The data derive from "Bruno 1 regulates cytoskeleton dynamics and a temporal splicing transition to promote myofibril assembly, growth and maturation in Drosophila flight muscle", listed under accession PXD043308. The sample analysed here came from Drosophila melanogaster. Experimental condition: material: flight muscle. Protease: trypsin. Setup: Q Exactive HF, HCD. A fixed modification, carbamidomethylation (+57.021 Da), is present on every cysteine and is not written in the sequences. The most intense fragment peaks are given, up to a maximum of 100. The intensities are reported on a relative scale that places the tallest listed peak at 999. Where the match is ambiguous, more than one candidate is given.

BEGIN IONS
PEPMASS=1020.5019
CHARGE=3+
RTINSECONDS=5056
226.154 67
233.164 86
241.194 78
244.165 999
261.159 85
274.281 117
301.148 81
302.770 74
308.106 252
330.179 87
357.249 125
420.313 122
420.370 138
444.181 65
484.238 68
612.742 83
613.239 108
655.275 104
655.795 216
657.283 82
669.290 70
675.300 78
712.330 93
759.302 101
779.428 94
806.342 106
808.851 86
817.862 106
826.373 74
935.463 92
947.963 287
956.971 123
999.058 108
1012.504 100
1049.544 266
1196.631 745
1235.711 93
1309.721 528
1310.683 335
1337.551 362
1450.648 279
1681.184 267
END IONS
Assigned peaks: y2 (244.165) | y3 (357.249) | y9 (1049.544) | y10 (1196.631) | y11 (1309.721) | b2 (308.106) | b10^2 (612.742) | b11 (1337.551) | b11^2 (669.290) | b12 (1450.648) | b14^2 (826.373) | y2-H2O (226.154) | b14-NH3^2 (817.862) | int LF-CO (233.164) | int LF (261.159) | b10^2 isotope (613.239)
Suggested sequence: FCSAEYHTNNLLNSVLFDETFSLIPK (90%)
Chemical formula: C139H207N33O43S | Precursor neutral mass: 3058.484 Da | Residues whose order the peaks leave open: F1-C2, S3-N10, N13-S14, D18-L23, P25-K26